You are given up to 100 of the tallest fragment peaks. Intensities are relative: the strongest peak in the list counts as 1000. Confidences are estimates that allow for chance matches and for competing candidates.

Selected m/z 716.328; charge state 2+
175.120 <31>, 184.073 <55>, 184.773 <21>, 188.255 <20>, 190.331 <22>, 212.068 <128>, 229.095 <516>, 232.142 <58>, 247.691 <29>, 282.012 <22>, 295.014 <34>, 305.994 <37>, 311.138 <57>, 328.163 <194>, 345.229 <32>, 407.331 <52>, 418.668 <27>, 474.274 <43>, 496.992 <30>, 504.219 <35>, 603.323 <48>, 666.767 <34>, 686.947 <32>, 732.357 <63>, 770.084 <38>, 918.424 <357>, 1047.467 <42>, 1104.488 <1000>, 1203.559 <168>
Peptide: NNVGEGEEEELGR (99%)
Modified residues: none | Molecular formula: C56H90N18O26 | Calculated mass: 1430.6274 Da | Share of listed intensity explained: 83% | Protein's organism: Homo sapiens | Order not shown by the fragments: G6-E7
Ions assigned: y1 = 175.12, b2-NH3 = 212.07, b2 = 229.10, y2 = 232.14, b3-NH3 = 311.14, b3 = 328.16, y3 = 345.23, y4 = 474.27, y6 = 732.36, y8 = 918.42, y9 = 1047.47, y10 = 1104.49, y11 = 1203.56

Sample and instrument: Species: Homo sapiens. Digested with trypsin. Peptides were fragmented with HCD.